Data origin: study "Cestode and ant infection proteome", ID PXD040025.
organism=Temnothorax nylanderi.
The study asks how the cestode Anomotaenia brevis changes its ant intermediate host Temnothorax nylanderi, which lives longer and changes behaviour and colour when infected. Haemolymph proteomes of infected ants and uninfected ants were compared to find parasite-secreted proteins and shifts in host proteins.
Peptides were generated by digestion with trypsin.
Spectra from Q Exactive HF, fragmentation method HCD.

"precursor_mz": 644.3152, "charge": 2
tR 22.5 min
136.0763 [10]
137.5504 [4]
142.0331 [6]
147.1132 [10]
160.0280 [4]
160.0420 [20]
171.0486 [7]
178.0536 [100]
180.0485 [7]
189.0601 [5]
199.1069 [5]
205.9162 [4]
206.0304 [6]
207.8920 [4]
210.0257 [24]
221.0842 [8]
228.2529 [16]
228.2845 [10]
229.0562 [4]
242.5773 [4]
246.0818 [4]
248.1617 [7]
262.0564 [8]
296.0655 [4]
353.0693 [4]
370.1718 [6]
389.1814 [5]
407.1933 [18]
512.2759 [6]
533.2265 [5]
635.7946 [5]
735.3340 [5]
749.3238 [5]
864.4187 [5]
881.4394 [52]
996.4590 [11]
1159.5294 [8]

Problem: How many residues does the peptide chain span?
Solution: Residues: 11.

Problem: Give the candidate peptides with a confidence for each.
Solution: KYDPSGQYTTK, firm

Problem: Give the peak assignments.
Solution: 136.08 [immonium Y], 147.11 [y1], 248.16 [y2], 370.17 [PSGQ internal], 389.18 [b3-H2O], 407.19 [b3], 512.28 [y4], 864.42 [y8-NH3], 881.44 [y8], 996.46 [y9], 1159.53 [y10]

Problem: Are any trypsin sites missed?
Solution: 1 found, after K1.